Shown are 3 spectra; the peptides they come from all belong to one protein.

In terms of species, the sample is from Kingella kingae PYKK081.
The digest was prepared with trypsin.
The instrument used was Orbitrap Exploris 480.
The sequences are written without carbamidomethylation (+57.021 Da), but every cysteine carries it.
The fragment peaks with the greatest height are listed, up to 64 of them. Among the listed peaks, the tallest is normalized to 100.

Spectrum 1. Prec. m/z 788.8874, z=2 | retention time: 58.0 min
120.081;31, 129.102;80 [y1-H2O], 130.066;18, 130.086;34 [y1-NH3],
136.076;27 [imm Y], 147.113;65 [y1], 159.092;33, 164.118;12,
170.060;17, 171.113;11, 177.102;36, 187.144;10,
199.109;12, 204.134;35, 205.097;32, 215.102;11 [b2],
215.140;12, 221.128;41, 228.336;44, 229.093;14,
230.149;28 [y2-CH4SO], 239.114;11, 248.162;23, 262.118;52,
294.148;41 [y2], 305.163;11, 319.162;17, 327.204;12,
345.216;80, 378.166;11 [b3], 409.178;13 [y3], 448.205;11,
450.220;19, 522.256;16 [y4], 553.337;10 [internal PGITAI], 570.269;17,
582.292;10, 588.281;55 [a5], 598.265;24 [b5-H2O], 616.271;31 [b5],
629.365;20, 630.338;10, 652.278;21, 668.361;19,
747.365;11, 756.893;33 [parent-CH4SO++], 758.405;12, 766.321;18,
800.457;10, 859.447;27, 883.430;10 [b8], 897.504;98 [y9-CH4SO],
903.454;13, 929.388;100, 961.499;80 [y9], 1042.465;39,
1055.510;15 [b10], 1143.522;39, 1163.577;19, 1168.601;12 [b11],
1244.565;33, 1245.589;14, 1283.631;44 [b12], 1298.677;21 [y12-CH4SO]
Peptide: VDYTHPGITAIDM(+15.99)K (very high, 99%)
Probably mixed in: GFGATTIYNSDTSDK [z=2] - b2 = 205.10 | b3 = 262.12 | y4 = 450.22 | y6 = 652.28 | y7 = 766.32 | y8 = 929.39 | y9 = 1042.47 | y10 = 1143.52 | y11 = 1244.57

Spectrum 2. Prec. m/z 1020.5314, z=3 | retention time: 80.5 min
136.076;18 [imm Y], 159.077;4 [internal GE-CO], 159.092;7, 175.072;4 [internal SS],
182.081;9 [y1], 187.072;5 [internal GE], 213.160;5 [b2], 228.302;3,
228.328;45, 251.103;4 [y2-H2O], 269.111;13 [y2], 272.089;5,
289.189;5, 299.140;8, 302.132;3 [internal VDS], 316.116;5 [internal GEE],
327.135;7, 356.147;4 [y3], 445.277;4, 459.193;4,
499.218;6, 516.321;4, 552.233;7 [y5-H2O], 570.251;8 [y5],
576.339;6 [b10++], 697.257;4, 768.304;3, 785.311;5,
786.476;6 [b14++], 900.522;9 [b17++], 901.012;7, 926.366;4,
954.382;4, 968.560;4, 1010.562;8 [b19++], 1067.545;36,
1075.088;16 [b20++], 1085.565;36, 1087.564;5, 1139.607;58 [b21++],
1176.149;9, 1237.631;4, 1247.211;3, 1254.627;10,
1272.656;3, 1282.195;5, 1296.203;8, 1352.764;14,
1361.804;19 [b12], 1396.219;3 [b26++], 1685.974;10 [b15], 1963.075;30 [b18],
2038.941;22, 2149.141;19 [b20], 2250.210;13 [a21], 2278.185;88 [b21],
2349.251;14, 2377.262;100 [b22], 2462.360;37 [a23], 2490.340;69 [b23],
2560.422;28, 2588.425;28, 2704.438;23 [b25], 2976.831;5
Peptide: VIRPQVSTNRPLPINGGYGEEVLVDSSY (very high, 99%)

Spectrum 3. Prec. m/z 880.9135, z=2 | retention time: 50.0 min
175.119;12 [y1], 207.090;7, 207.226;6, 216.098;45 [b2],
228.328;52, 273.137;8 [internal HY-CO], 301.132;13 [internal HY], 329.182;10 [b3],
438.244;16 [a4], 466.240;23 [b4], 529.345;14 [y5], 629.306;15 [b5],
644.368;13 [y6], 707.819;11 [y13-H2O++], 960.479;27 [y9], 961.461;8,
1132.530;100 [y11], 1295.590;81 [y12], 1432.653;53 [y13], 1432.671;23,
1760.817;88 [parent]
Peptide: SQIHYGDSNDDVLAAR (very high, 99%)

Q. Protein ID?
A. Class B acid phosphatase (aphA, A0AAX2J241).

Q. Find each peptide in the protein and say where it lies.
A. VDYTHPGITAIDMK (27-40), SQIHYGDSNDDVLAAR (192-207), VIRPQVSTNRPLPINGGYGEEVLVDSSY (216-243).

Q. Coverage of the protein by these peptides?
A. 58/243 residues (24%).